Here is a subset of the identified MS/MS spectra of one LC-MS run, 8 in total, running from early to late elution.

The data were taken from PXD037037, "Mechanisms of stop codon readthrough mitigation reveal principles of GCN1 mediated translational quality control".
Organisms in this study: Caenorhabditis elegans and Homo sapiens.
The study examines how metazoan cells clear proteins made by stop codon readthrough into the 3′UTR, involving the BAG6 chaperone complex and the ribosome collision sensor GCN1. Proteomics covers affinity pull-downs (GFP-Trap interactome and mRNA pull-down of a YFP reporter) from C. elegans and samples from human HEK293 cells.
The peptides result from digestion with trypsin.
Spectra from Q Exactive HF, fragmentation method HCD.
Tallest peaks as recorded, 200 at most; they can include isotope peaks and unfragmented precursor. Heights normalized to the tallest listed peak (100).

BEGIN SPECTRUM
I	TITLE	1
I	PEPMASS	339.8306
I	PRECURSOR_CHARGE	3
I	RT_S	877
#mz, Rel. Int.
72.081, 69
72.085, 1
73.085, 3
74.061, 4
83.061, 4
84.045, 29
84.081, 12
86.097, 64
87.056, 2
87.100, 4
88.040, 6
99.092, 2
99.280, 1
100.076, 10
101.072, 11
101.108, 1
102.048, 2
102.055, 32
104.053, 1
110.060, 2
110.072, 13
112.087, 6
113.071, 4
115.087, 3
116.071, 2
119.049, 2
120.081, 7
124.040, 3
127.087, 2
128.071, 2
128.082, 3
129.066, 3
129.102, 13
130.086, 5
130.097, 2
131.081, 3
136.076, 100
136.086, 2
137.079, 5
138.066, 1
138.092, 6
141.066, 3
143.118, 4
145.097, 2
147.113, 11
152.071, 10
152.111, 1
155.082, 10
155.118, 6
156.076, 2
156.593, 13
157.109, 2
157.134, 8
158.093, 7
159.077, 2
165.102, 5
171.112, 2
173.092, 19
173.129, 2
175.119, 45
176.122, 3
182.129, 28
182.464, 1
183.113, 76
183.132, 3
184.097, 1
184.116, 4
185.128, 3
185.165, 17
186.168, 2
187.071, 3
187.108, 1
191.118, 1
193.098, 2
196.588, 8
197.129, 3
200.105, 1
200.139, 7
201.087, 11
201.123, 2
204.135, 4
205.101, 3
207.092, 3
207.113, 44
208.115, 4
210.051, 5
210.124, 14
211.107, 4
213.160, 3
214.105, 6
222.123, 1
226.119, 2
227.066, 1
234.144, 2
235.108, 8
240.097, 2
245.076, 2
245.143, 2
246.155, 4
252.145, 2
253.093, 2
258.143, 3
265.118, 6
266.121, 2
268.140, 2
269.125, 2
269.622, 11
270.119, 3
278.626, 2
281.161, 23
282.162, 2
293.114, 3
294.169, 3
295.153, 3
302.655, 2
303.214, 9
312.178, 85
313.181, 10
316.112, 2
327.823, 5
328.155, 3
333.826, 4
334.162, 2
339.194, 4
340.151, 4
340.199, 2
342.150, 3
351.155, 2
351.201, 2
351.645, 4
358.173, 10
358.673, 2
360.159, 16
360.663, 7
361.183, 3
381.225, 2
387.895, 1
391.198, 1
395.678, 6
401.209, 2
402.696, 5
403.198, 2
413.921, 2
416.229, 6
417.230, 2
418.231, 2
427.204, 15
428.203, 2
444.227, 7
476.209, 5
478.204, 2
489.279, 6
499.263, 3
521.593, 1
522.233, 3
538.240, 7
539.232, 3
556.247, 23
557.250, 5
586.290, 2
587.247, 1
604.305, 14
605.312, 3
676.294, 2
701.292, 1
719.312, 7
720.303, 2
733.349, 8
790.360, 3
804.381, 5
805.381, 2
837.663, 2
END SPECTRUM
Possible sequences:
1. QVAYEDHR (confidence 99%)
Annotated peaks:
y1: 175.119
y2: 312.178
y2^2: 156.593
y3: 427.204
y3^2: 214.105
y4: 556.247
y4^2: 278.626
y5: 719.312
y5^2: 360.159
y6^2: 395.678
y1-H2O: 157.109
y1-NH3: 158.093
y2-H2O: 294.169
y2-NH3: 295.153
y3-H2O^2: 205.101
y4-H2O: 538.240
y4-H2O^2: 269.622
y5-H2O^2: 351.155
y5-NH3^2: 351.645
b2-H2O: 210.124
b2-NH3: 211.107
b3-H2O: 281.161
b4-H2O: 444.227
a1: 101.072
a2: 200.139
precursor-H2O^3: 333.826
internal VA-CO: 143.118
internal VA: 171.112
internal AY-CO: 207.113
internal ED-H2O: 227.066
internal AY: 235.108
internal ED: 245.076
internal DH: 253.093
internal YE-CO: 265.118
internal YE: 293.114
imm V: 72.081
imm E-H2O: 84.045
imm D: 88.040
imm E: 102.055
imm H: 110.072
imm R-NH3: 112.087
imm Y: 136.076
imm V M+1: 73.085
imm Y M+1: 137.079
y1 M+1: 176.122
internal AY-CO M+1: 208.115
internal YE-CO M+1: 266.121
b3-H2O M+1: 282.162
y2 M+1: 313.181
precursor-H2O^3 M+1: 334.162
y5^2 M+1: 360.663
y4 M+1: 557.250
Further peaks fit a co-eluting peptide: VIAEDADRK, 3+, precursor 339.52. Ions: y1 147.113, b2 213.160, y2 303.214, y4 489.279, y5 604.305, y6 733.349, y7 804.381

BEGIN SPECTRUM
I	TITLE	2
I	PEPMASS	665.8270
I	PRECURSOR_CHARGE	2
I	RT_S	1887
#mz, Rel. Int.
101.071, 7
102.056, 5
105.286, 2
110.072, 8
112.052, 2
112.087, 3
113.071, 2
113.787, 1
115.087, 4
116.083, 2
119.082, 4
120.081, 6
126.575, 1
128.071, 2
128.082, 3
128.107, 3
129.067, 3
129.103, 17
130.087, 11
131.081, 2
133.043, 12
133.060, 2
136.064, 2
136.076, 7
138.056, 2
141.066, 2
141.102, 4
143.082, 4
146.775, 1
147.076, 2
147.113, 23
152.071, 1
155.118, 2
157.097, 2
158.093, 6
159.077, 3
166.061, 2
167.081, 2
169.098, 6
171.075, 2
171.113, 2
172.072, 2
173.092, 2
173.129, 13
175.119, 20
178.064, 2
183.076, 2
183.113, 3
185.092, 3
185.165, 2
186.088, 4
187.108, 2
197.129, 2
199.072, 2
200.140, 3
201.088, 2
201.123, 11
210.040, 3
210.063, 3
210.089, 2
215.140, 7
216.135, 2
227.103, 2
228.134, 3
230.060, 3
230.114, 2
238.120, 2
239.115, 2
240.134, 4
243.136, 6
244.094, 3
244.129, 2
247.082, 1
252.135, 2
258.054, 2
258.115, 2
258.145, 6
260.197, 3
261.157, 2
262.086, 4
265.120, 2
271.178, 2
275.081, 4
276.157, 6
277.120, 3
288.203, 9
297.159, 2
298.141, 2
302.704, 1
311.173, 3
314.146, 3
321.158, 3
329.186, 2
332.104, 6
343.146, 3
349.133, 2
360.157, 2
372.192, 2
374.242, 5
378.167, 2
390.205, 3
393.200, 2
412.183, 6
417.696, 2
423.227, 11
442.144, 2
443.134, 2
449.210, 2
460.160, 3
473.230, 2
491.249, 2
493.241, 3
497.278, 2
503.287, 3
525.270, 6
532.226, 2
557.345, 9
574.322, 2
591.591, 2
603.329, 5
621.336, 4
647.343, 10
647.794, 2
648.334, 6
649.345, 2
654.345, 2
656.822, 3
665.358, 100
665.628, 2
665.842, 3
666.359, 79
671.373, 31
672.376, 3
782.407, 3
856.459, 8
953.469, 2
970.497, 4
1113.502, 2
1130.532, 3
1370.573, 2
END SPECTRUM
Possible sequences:
1. VTC[+57.0215]NGQPAENIK (confidence 99%)
Annotated peaks:
y1: 147.113
y2: 260.197
y3: 374.242
y4: 503.287
y5: 574.322
y6: 671.373
y8: 856.459
y9: 970.497
y10: 1130.532
b2: 201.123
b5: 532.226
y1-H2O: 129.103
y1-NH3: 130.087
y6-NH3: 654.345
y7-NH3: 782.407
y9-NH3: 953.469
y10-NH3: 1113.502
b2-H2O: 183.113
b3-H2O: 343.146
a2: 173.129
precursor-H2O^2: 656.822
internal PAE: 298.141
internal C[+57.0215]NG: 332.104
internal PAEN: 412.183
internal C[+57.0215]NGQ: 460.160
internal PAENI: 525.270
imm Q: 101.071
imm E: 102.056
imm C(cam): 133.043
y6 M+1: 672.376

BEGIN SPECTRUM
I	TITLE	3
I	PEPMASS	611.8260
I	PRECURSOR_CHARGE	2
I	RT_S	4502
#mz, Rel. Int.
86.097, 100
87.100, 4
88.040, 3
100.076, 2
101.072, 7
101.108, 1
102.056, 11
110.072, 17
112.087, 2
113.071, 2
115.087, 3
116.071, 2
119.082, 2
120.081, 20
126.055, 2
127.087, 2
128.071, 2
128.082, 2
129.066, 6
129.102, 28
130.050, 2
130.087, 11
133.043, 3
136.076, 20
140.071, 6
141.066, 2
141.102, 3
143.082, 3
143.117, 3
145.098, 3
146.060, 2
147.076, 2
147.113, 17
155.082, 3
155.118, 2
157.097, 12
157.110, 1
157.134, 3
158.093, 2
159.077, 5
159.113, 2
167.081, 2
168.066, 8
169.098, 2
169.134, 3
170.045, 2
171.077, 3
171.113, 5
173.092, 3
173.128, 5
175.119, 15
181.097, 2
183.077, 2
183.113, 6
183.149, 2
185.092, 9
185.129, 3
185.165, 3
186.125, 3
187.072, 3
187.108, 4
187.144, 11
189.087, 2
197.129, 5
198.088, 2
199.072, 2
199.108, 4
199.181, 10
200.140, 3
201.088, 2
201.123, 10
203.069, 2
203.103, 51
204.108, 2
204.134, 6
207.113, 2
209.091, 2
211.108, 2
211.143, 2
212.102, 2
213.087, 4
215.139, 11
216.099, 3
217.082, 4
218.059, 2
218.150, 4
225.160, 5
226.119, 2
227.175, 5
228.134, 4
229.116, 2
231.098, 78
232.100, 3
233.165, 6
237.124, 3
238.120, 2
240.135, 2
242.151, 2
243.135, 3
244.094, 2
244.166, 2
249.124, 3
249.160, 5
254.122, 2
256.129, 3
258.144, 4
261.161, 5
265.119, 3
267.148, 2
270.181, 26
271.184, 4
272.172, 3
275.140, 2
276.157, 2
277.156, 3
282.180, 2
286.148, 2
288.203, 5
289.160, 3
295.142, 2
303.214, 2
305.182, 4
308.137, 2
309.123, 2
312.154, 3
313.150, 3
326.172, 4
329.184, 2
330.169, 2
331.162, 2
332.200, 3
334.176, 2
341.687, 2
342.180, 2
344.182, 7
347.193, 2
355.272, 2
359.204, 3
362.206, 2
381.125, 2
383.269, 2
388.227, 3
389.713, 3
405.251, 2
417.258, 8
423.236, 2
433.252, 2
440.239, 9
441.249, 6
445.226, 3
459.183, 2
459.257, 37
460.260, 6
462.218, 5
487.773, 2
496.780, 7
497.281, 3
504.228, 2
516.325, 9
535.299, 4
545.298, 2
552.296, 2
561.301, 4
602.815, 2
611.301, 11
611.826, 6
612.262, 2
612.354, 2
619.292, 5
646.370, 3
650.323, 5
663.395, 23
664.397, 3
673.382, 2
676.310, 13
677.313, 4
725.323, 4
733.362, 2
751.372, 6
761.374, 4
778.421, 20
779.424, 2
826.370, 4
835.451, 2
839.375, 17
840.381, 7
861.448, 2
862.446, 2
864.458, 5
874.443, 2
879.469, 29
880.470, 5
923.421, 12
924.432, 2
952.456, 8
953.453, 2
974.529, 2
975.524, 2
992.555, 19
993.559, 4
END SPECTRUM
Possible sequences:
1. TELTDFVNRK (confidence 99%)
Annotated peaks:
y1: 147.113
y2: 303.214
y3: 417.258
y4: 516.325
y5: 663.395
y5^2: 332.200
y6: 778.421
y6^2: 389.713
y7: 879.469
y7^2: 440.239
y8: 992.555
y8^2: 496.780
y9^2: 561.301
b2: 231.098
b3: 344.182
b4: 445.226
y1-H2O: 129.102
y1-NH3: 130.087
y5-NH3: 646.370
y8-NH3: 975.524
y8-H2O^2: 487.773
y9-H2O^2: 552.296
b2-H2O: 213.087
b3-H2O: 326.172
a2: 203.103
precursor-H2O^2: 602.815
precursor^2: 611.826
internal LT-CO: 187.144
internal TD-CO: 189.087
internal LT-H2O: 197.129
internal TD-H2O: 199.072
internal LT: 215.139
internal TD: 217.082
internal EL: 243.135
internal LTD-H2O: 312.154
internal LTD: 330.169
imm L/I: 86.097
imm D: 88.040
imm K: 101.108
imm E: 102.056
imm R-NH3: 112.087
imm F: 120.081
imm L/I M+1: 87.100
a2 M+1: 204.108
b2 M+1: 232.100
y8^2 M+1: 497.281
y5 M+1: 664.397
y6 M+1: 779.424
y7 M+1: 880.470
y8 M+1: 993.559

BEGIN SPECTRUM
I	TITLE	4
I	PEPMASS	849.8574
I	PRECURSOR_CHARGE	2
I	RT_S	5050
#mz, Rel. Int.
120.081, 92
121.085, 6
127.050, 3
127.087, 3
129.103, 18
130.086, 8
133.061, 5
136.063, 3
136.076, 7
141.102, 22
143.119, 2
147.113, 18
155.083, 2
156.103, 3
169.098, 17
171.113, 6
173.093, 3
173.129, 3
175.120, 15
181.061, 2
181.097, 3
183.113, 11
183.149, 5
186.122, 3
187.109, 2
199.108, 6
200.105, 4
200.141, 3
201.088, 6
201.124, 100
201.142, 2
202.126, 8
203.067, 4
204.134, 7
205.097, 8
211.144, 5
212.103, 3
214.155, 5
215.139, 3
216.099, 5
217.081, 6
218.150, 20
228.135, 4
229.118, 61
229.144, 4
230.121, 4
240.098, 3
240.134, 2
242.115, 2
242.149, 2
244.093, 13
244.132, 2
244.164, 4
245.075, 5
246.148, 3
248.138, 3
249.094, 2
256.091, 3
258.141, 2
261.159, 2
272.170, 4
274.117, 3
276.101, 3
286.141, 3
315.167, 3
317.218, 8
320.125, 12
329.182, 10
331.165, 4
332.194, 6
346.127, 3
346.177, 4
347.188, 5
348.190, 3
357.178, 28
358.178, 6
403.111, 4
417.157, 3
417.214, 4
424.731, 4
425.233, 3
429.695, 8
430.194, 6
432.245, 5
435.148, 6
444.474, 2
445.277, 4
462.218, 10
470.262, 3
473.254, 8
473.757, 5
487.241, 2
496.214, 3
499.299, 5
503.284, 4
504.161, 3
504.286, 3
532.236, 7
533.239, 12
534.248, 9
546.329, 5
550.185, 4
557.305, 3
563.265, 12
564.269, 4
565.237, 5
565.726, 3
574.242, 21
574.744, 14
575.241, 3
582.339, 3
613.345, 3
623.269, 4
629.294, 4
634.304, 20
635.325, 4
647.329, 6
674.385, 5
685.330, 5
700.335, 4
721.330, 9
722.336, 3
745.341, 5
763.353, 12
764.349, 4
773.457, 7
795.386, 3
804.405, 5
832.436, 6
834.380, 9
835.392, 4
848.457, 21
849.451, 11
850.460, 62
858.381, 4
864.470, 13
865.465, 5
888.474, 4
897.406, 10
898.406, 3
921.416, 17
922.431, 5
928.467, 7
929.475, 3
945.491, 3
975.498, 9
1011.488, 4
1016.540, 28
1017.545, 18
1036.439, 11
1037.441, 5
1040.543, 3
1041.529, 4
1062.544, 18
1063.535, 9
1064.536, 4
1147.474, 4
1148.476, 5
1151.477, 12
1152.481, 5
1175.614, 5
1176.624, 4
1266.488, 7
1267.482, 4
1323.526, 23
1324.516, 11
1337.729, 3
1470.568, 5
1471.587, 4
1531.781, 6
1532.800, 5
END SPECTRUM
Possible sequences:
1. DLFGDDDSAEATDEAK (confidence 99%)
Annotated peaks:
y1: 147.113
y2: 218.150
y3: 347.188
y4: 462.218
y5: 563.265
y6: 634.304
y7: 763.353
y8: 834.380
y9: 921.416
y10: 1036.439
y11: 1151.477
y12: 1266.488
y13: 1323.526
y14: 1470.568
b2: 229.118
y1-H2O: 129.103
y1-NH3: 130.086
y2-H2O: 200.141
y3-H2O: 329.182
y7-H2O: 745.341
a2: 201.124
internal AT-H2O: 155.083
internal AT: 173.093
internal AE: 201.088
internal DS: 203.067
internal FG: 205.097
internal TD: 217.081
internal DE: 245.075
internal LF: 261.159
internal FGD: 320.125
internal TDE: 346.127
internal GDDD: 403.111
internal FGDD: 435.148
imm F: 120.081
imm F M+1: 121.085
a2 M+1: 202.126
b2 M+1: 230.121
y5 M+1: 564.269
y10 M+1: 1037.441
y11 M+1: 1152.481
y12 M+1: 1267.482

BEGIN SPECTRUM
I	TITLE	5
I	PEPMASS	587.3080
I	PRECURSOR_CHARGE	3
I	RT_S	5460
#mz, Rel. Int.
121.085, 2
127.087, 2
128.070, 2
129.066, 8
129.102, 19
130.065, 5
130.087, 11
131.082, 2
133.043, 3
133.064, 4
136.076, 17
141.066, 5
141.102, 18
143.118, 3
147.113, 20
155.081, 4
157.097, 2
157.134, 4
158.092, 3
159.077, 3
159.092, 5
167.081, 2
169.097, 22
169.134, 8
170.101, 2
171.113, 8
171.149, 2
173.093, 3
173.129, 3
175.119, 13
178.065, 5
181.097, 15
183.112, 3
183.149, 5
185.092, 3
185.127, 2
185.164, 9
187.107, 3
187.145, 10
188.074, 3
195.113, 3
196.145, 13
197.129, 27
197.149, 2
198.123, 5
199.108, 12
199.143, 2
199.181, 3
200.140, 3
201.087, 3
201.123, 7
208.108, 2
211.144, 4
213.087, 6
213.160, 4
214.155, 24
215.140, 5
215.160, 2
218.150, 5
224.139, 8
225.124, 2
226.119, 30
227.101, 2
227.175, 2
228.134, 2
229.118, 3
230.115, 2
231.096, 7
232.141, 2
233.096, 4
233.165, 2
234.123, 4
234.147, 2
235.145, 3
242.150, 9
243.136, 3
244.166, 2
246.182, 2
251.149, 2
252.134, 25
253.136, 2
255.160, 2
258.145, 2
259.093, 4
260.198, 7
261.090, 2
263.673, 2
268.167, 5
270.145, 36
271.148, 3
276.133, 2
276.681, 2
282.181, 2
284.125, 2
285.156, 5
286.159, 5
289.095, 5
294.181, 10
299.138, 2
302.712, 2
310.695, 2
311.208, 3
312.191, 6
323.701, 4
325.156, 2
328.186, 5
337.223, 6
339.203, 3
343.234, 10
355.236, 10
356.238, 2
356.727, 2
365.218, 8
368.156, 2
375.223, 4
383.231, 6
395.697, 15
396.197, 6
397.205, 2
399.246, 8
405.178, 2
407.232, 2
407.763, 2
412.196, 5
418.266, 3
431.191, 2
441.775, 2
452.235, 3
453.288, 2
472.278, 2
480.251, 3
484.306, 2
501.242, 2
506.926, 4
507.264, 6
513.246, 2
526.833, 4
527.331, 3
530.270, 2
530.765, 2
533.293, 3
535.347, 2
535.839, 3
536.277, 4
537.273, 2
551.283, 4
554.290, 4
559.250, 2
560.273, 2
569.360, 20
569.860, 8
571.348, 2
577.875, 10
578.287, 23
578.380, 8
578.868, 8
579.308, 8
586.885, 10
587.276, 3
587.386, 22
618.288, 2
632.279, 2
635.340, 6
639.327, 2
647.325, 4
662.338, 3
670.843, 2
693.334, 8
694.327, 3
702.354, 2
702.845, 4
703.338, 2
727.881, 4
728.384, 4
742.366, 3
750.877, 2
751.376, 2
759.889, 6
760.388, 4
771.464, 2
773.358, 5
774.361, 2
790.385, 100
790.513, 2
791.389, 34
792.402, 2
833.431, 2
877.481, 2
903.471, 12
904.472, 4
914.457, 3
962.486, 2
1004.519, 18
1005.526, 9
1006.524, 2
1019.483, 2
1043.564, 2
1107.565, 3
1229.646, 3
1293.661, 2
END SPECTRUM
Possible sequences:
1. QLPQWTENKVEM[+15.9949]IK (confidence 90%)
Annotated peaks:
y1: 147.113
y2: 260.198
y3: 407.232
y4: 536.277
y5: 635.340
y7: 877.481
y9: 1107.565
y9^2: 554.290
y10: 1293.661
y10^2: 647.325
y12^2: 759.889
y12^3: 506.926
b2: 242.150
b3: 339.203
y1-H2O: 129.102
y1-NH3: 130.087
y3-CH4SO: 343.234
y4-CH4SO: 472.278
y5-CH4SO: 571.348
y10-CH4SO: 1229.646
y11-H2O^2: 702.354
y11-NH3^2: 702.845
y12-CH4SO^2: 727.881
y12-H2O^2: 750.877
y12-NH3^2: 751.376
b2-H2O: 224.139
b2-NH3: 225.124
a2: 214.155
a3: 311.208
imm W: 159.092
a2 M+1: 215.160
y12^3 M+1: 507.264
y12-CH4SO^2 M+1: 728.384
y12^2 M+1: 760.388

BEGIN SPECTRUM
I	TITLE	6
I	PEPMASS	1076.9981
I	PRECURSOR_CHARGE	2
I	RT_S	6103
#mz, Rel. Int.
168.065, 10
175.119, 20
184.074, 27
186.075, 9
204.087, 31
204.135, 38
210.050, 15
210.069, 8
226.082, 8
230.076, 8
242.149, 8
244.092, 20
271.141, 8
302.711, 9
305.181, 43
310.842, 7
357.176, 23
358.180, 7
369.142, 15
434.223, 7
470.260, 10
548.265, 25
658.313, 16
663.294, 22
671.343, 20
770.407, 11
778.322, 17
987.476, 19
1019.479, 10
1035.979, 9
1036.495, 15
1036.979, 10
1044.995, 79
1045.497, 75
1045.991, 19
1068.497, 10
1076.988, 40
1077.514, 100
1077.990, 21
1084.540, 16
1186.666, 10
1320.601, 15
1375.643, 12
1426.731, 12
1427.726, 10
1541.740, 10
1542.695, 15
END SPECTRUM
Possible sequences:
1. DFGM[+15.9949]RPISLDNIDDNETGK (confidence 90%)
Annotated peaks:
y2: 204.135
y3: 305.181
y4: 434.223
y5: 548.265
y6: 663.294
y7: 778.322
y12: 1320.601
y18^2: 1019.479
y18-CH4SO^2: 987.476
b10-CH4SO: 1084.540
precursor-CH4SO^2: 1044.995
precursor^2: 1076.988
precursor-CH4SO^2 M+1: 1045.497
precursor-CH4SO^2 M+2: 1045.991

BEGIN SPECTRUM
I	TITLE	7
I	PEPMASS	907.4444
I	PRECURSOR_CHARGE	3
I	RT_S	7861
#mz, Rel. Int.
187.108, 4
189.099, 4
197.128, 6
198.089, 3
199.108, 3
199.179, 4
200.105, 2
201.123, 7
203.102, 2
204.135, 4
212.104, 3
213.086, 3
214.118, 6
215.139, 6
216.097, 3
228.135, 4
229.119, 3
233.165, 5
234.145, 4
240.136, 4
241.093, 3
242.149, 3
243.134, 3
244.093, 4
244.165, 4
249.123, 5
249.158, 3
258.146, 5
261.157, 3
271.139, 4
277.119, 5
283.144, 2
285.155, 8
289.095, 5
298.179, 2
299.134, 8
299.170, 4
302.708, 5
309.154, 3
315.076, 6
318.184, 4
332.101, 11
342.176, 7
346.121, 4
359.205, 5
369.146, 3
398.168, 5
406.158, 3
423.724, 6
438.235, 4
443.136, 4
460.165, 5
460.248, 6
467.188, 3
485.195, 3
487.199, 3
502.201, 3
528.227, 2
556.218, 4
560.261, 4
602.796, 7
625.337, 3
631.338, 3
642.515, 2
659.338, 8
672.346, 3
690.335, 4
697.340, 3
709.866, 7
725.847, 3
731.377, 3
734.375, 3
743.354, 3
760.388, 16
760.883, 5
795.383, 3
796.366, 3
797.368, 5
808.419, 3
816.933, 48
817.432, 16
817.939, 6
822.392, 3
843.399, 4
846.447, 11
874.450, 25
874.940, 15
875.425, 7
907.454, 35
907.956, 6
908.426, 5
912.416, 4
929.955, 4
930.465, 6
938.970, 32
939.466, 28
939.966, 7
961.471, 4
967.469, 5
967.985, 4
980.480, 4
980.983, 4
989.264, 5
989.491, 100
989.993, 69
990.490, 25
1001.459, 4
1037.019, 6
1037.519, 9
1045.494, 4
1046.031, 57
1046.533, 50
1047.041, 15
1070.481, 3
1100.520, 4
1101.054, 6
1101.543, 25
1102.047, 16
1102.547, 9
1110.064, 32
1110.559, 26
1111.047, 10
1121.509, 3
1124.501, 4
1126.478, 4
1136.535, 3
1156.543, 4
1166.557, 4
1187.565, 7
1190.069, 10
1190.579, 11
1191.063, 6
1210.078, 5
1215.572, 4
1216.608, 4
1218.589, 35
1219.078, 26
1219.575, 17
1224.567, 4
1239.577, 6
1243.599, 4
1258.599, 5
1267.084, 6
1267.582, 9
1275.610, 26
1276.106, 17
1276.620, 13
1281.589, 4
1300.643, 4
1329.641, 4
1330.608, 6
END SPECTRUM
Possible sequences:
1. AVNGC[+57.0215]QLTEDLTTLSVGDRTEVGER (confidence 99%)
Annotated peaks:
y4: 460.248
y6: 690.335
y7: 846.447
y7^2: 423.724
y8: 961.471
y11^2: 602.796
y12^2: 659.338
y13^2: 709.866
y14^2: 760.388
y15^2: 816.933
y16^2: 874.450
y17^2: 938.970
y18^2: 989.491
y19^2: 1046.031
y20^2: 1110.064
y21^2: 1190.069
y22^2: 1218.589
y23^2: 1275.610
b3: 285.155
b4: 342.176
b5: 502.201
b7: 743.354
y9-NH3: 1001.459
y10-NH3: 1100.520
y11-NH3: 1187.565
y12-NH3: 1300.643
y15-NH3^2: 808.419
y17-H2O^2: 929.955
y17-NH3^2: 930.465
y18-H2O^2: 980.480
y19-H2O^2: 1037.019
y20-H2O^2: 1101.054
y20-NH3^2: 1101.543
y22-NH3^2: 1210.078
y23-NH3^2: 1267.084
internal SV: 187.108
internal LT-H2O: 197.128
internal LS: 201.123
internal TT: 203.102
internal VN: 214.118
internal LT: 215.139
internal DL: 229.119
internal QL: 242.149
internal VNG: 271.139
internal C[+57.0215]Q: 289.095
internal NGC[+57.0215]: 332.101
y14^2 M+1: 760.883
y15^2 M+1: 817.432
y15^2 M+2: 817.939
y17^2 M+1: 939.466
y17^2 M+2: 939.966
y18-H2O^2 M+1: 980.983
y18^2 M+1: 989.993
y18^2 M+2: 990.490
y19-H2O^2 M+1: 1037.519
y19^2 M+1: 1046.533
y19^2 M+2: 1047.041
y20-NH3^2 M+1: 1102.047
y20-NH3^2 M+2: 1102.547
y20^2 M+1: 1110.559
y21^2 M+1: 1190.579
y23-NH3^2 M+1: 1267.582
y23^2 M+1: 1276.106

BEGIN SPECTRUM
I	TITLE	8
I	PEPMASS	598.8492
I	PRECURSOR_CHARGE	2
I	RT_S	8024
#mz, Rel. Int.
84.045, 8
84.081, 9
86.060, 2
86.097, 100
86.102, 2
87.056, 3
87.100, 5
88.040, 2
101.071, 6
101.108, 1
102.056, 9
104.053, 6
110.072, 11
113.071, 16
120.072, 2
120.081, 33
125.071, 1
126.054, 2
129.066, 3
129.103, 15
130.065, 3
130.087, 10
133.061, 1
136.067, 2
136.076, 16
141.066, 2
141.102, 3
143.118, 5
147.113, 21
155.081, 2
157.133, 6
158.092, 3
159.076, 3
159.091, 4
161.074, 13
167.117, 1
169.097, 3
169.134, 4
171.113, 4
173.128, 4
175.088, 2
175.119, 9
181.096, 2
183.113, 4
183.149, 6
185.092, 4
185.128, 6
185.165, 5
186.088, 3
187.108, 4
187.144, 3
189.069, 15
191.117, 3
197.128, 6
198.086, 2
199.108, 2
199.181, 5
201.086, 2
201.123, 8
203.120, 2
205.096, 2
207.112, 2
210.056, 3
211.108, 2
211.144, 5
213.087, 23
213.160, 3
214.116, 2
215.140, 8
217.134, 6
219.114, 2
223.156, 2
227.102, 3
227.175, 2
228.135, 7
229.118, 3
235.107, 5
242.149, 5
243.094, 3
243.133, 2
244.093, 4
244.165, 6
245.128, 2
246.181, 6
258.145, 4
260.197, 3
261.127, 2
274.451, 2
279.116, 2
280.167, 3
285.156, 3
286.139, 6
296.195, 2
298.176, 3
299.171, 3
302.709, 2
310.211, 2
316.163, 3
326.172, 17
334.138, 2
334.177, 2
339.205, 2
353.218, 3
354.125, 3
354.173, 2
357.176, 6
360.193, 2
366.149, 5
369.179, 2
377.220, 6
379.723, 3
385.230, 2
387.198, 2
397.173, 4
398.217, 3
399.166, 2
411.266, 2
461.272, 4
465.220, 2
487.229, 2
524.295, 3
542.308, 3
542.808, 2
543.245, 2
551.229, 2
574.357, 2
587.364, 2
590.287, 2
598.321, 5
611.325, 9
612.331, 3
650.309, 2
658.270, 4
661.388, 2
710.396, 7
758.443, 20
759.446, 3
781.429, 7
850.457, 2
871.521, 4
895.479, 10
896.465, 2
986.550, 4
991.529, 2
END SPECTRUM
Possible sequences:
1. LPDLPSLSNLK (confidence 99%)
Annotated peaks:
y1: 147.113
y2: 260.197
y4: 461.272
y5: 574.357
y6: 661.388
y7: 758.443
y7^2: 379.723
y8: 871.521
y9: 986.550
y10^2: 542.308
b2: 211.144
b3: 326.172
y1-H2O: 129.103
y1-NH3: 130.087
a2: 183.149
a3: 298.176
internal PSLSNL: 612.331
imm K-NH3: 84.081
imm L/I: 86.097
imm N: 87.056
imm D: 88.040
imm K: 101.108
imm L/I M+1: 87.100
y10^2 M+1: 542.808
y7 M+1: 759.446